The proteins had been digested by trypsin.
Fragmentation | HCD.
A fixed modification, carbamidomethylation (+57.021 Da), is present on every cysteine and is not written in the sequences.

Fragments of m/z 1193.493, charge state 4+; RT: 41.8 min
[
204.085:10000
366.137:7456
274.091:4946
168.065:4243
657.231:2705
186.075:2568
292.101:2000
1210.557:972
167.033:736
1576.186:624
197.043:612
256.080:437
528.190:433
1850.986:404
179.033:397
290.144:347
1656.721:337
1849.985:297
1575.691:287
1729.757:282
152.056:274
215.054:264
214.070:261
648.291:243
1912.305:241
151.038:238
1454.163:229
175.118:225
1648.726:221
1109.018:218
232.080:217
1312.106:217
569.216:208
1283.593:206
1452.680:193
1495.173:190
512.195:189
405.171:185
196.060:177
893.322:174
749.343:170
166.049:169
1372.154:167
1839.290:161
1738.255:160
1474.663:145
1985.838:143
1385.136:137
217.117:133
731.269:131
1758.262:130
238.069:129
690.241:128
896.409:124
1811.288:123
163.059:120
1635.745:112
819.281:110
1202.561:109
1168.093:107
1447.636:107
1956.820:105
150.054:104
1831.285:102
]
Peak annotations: 175.118 -> y1 +R, 290.144 -> y2 +D, 405.171 -> y3 +D, 648.291 -> y6 +GSV, 749.343 -> y7 +T, 896.409 -> y8 +F, 168.065 -> ox HexNAc-2H2O, 186.075 -> ox HexNAc-H2O, 204.085 -> ox HexNAc, 274.091 -> ox NeuAc-H2O, 292.101 -> ox NeuAc, 366.137 -> ox HexHexNAc, 512.195 -> ox HexHexNAcFuc, 528.190 -> ox Hex2HexNAc, 657.231 -> ox HexHexNAcNeuAc, 1109.018 -> Y0^2, 1210.557 -> Y1^2, 1283.593 -> Y1+Fuc^2, 1312.106 -> Y2^2, 1385.136 -> Y2+Fuc^2
Peptide candidates:
1) SLGSGGSVSQLFSN(HexNAc5Hex5Fuc1NeuAc2)FTGSVDDR (strong, 90%)
Modified residues: an N-glycan of composition HexNAc5Hex5Fuc1NeuAc2 on N14
Explained intensity: 79%
Precursor neutral mass: 4769.943 Da
Order not shown by the fragments: S1-N14, G17-V19